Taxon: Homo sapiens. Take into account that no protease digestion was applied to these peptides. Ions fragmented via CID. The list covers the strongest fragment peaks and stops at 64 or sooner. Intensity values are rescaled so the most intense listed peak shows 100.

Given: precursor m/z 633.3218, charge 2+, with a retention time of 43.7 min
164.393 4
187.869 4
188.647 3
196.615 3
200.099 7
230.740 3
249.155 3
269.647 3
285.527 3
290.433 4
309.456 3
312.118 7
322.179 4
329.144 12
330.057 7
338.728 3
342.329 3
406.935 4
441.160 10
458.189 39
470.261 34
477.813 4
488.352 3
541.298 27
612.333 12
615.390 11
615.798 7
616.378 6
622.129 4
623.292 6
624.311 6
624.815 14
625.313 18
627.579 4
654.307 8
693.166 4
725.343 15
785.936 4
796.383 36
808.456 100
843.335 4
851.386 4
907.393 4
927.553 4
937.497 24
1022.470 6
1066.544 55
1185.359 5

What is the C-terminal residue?
K = lysine.

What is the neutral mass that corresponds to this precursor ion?
1264.629 Da, which is the difference m/z − 1.00728 multiplied by 2.

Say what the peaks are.
y4 at 470.261, y5 at 541.298, y6 at 612.333, y8 at 808.456, y9 at 937.497, y10 at 1066.544, b3 at 329.144, b4 at 458.189, b6 at 654.307, b7 at 725.343, b8 at 796.383, b10 at 1022.470, b3-NH3 at 312.118, b4-NH3 at 441.160, precursor-H2O++ at 624.311, precursor-NH3++ at 624.815, precursor-NH3++ isotope at 625.313

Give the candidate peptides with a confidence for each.
AQEEPVAAPEPK
Probability correct: 0.99
Alternative assignments: nothing close

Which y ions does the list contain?
y4, y5, y6, y8, y9 and y10.